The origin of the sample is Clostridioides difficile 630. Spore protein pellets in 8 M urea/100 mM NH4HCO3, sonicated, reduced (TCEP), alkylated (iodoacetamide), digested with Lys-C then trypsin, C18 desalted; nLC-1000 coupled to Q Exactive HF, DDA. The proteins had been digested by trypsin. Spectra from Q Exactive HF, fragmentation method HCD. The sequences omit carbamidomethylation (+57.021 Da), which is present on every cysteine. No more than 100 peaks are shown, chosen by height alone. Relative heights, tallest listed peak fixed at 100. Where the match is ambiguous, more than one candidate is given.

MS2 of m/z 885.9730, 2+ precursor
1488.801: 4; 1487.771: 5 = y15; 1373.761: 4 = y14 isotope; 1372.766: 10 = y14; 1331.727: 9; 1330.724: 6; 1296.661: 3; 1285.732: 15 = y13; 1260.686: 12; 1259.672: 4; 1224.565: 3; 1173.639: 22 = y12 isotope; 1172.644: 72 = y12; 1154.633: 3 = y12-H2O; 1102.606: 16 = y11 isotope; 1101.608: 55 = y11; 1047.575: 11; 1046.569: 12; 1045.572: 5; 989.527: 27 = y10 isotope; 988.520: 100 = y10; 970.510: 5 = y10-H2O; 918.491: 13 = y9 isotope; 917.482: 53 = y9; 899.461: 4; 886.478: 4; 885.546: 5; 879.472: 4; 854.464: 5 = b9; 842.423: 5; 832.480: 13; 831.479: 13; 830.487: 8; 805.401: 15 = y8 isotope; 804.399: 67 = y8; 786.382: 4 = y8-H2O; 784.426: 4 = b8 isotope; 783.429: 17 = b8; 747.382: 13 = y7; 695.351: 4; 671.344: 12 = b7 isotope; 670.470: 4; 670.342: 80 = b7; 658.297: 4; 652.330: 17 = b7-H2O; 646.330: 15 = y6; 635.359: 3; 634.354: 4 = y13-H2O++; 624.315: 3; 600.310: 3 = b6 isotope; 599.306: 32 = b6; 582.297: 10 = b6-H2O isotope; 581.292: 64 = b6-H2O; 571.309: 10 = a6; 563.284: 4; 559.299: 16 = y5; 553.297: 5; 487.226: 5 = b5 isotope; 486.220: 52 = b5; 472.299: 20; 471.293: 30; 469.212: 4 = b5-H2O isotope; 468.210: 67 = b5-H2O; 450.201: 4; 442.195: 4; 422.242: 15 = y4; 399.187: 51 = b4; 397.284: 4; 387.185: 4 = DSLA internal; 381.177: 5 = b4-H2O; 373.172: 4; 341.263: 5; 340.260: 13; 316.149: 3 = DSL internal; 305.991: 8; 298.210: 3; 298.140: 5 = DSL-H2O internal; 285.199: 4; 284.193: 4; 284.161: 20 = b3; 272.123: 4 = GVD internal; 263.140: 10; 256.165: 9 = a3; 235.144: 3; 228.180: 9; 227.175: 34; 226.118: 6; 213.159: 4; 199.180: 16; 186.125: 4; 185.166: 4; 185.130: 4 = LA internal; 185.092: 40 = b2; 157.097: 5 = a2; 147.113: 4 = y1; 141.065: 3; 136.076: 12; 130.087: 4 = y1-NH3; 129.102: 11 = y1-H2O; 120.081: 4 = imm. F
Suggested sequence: (+26)-TGVDSLAIAIGTSHGAFK (prob. 85%)
Calculated monoisotopic mass: 1769.9312 Da
Error: +0.1 ppm
Intensity explained: 75%
Bonds covered: 14 of 17
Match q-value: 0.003
Protein's organism: Clostridioides difficile